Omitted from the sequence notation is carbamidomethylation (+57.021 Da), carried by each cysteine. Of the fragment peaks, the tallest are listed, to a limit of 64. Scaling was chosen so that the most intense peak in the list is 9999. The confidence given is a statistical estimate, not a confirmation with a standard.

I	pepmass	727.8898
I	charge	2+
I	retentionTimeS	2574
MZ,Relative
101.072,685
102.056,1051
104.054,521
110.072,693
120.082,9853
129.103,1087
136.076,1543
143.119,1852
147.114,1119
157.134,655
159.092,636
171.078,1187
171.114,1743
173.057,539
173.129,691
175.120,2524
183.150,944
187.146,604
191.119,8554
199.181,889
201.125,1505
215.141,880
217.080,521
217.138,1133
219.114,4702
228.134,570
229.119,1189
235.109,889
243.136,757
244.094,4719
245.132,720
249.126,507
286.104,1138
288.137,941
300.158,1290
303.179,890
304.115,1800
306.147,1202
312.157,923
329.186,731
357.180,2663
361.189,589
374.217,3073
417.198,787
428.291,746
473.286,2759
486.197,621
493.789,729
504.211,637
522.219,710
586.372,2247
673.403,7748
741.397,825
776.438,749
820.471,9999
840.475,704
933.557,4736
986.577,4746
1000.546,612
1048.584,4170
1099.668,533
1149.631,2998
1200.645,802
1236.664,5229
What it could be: {"AFSTDLFSLVAQR": "confident, 99%"}
Mods: none | Formula: C66H103N17O20 | Calculated monoisotopic mass: 1453.7565 Da | Error: +5.9 ppm | Cleavages seen: 11 of 12 | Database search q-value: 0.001 | Source protein: Serpin family F member 2 (SERPINF2, A0A9L0TER8) | Protein positions: 152-164 | Species: Equus caballus | Measured neutral mass: 1453.765 Da | Termini: one end was not made by the enzyme
Peak annotations:
- y1, 175.120
- y2, 303.179
- y3, 374.217
- y4, 473.286
- y5, 586.372
- y6, 673.403
- y7, 820.471
- y8, 933.557
- y9, 1048.584
- y10, 1149.631
- y11, 1236.664
- b2, 219.114
- b3, 306.147
- b5, 522.219
- b3-H2O, 288.137
- b5-H2O, 504.211
- a2, 191.119
- int(VA-CO), 143.119
- int(VA), 171.114
- int(SL-CO), 173.129
- int(SL), 201.125
- int(DL), 229.119
- int(FS), 235.109
- int(STD-H2O), 286.104
- int(STD), 304.115
- int(STDL), 417.198
- imm(Q), 101.072
- imm(F), 120.082

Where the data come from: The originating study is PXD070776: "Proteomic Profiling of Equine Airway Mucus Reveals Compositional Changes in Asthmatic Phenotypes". Organism: Equus caballus. Recorded for this sample: material: airway mucus from bronchoalveolar lavage fluid; extract: Alcian Blue precipitated mucus pellet, FASP tryptic digest. Enzyme: trypsin. Instrument: Q Exactive HF (fragmentation by HCD).